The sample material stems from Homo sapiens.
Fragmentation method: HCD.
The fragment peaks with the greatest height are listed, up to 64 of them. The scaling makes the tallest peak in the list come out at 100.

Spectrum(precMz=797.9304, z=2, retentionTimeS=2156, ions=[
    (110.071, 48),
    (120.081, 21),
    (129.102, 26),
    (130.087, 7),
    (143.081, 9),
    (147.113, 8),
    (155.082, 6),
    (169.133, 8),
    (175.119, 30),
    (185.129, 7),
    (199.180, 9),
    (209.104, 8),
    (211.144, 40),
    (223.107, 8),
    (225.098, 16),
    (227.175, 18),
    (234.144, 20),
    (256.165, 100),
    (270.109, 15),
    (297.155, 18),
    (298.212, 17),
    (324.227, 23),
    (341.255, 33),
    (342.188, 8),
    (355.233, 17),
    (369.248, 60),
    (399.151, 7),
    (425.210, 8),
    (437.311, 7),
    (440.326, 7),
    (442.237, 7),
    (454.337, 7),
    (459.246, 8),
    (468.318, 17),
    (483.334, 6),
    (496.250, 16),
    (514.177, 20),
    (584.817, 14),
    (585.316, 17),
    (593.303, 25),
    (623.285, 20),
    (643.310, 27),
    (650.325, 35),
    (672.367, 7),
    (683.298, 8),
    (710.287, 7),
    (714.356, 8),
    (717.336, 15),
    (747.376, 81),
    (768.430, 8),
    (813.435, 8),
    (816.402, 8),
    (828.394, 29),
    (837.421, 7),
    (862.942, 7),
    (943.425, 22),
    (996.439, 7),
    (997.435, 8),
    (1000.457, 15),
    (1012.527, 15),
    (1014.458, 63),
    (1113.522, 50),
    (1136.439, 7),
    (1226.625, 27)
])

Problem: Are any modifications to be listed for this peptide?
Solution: Negative.

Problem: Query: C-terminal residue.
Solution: That is lysine (K).

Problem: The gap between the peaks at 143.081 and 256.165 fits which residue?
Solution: Observed 113.084, residue mass 113.084, matched to leucine or isoleucine (L/I).

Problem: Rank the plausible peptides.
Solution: AALILVADNAGGSHASK
How sure: 99%

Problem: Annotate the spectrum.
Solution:
110.07	immonium H
129.10	y(1)-H2O
130.09	y(1)-NH3
143.08	b(2)
147.11	y(1)
185.13	int. AL
199.18	int. LI-CO
209.10	int. HA
225.10	int. SH
227.18	int. LI
234.14	y(2)
256.17	b(3)
298.21	int. ALI
341.26	a(4)
369.25	b(4)
425.21	y(4)-NH3
442.24	y(4)
643.31	y(7)
714.36	y(8)
828.39	y(9)
943.43	y(10)
996.44	y(11)-H2O
997.44	y(11)-NH3
1014.46	y(11)
1113.52	y(12)
1226.63	y(13)

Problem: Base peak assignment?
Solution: m/z 256.165 is identified as b(3), representing the first 3 residues (AAL), charge 1+.

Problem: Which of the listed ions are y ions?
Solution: y1, y2, y4, y7, y8, y9, y10, y11, y12 and y13.

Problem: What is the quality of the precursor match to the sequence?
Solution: With a calculated m/z of 797.9310, the error comes to -0.8 ppm.